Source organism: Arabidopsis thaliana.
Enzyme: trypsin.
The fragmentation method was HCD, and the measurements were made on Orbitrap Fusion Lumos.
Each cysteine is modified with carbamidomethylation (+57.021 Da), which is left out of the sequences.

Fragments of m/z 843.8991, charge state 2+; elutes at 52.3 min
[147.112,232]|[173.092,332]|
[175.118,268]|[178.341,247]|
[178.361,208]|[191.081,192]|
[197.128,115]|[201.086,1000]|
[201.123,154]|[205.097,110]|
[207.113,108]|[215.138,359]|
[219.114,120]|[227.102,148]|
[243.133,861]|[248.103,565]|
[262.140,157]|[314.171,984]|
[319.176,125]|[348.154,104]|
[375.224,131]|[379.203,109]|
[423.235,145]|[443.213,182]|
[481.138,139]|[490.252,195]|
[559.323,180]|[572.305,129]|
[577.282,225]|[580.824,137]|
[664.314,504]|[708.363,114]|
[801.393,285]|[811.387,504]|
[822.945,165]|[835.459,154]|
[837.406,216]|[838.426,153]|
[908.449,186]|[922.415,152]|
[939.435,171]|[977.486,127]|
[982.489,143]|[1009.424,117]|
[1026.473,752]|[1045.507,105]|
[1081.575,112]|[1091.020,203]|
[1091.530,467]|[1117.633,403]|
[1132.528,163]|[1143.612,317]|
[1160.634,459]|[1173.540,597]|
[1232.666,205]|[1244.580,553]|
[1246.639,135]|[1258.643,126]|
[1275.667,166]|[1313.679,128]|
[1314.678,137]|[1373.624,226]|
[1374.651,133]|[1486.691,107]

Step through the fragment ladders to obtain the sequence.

Precursor record: m/z 843.8991 | charge 2+ | neutral mass 1685.784 Da.

y ions in order from the C-terminus, measured from water plus a proton (19.018):
y1 147.112: +128.094 = K
y2 262.140: +115.028 = D
y3 375.224: +113.084 = L/I
y4 490.252: +115.028 = D
y5 577.282: +87.030 = S
y6 664.314: +87.032 = S
y7 811.387: +147.073 = F
y8 939.435: +128.048 = Q
y9 1026.473: +87.038 = S
y10 1173.540: +147.067 = F
y11 1244.580: +71.040 = A
y12 1373.624: +129.044 = E
y13 1486.691: +113.067 = L/I
MH+ minus the last y ion: 200.10 = perhaps L/I + S, or T + V (order unknown)

The b-ion series, read from the N-terminus, with a start of 1.007 (one proton):
b2 201.086: +200.079 = perhaps A + E (order unknown)
b3 314.171: +113.085 = L/I
b4 443.213: +129.042 = E

Partial sequence: <gap 200.079>LEAFSQFSSDLDK. L is written for L/I.

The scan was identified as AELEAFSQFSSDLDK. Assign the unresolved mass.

AE weighs 200.080, for the gap of 200.079.
Peptide mass: 1685.778 Da (calculated).

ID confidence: 0.99
Peaks accounted for: 147.112 = y1 | 173.092 = a2 | 201.086 = b2 | 215.138 = internal-EL-CO | 219.114 = internal-AF | 243.133 = internal-EL | 262.140 = y2 | 314.171 = b3 | 348.154 = internal-EAF | 375.224 = y3 | 443.213 = b4 | 490.252 = y4 | 577.282 = y5 | 664.314 = y6 | 811.387 = y7 | 922.415 = y8-NH3 | 939.435 = y8 | 1026.473 = y9 | 1173.540 = y10 | 1244.580 = y11 | 1373.624 = y12 | 1486.691 = y13